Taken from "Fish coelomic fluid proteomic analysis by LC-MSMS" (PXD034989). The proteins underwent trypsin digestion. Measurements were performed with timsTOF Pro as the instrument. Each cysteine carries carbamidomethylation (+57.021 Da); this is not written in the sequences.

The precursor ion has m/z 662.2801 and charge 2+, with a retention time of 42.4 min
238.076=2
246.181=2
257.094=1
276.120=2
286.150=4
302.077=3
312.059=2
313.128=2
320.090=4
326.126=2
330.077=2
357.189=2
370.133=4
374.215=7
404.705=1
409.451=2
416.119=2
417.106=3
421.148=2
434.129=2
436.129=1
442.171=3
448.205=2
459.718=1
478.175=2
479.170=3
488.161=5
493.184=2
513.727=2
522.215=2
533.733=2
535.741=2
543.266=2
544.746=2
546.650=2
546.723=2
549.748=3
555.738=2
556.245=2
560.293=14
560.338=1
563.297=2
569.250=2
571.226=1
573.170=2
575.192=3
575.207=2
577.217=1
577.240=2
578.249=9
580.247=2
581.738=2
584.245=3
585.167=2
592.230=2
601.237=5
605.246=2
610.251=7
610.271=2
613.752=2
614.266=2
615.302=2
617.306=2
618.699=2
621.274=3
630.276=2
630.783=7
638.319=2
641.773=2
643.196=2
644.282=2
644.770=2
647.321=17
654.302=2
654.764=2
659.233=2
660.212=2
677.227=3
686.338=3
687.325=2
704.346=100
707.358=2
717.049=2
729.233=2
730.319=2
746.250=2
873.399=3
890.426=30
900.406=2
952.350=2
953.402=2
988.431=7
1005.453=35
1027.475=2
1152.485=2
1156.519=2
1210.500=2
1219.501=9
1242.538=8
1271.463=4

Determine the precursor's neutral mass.
1322.546 Da, calculated as (m/z − 1.00728) × 2.

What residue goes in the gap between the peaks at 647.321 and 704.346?
The two peaks differ by 57.025; this matches glycine (G), residue mass 57.021.

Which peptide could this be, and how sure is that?
NGM(ox)DWGSWAQR (confident)

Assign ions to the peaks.
704.346: y(6), 1005.453: y(8), 890.426: y(7), 647.321: y(5), 560.293: y(4), 374.215: y(3), 988.431: y(8)-NH3, 370.133: b(4)-CH4SO, 320.090: internal GM(ox)D, 286.150: y(2)-NH3, 873.399: y(7)-NH3, 302.077: b(3)-NH3, 686.338: y(6)-H2O, 417.106: b(4)-NH3, 677.227: b(6), 543.266: y(4)-NH3, 357.189: y(3)-NH3, 687.325: y(6)-NH3, 660.212: b(6)-NH3, 434.129: b(4), 1152.485: y(9), 746.250: b(7)-H2O, 416.119: b(4)-H2O, 630.276: precursor-CH4SO 2+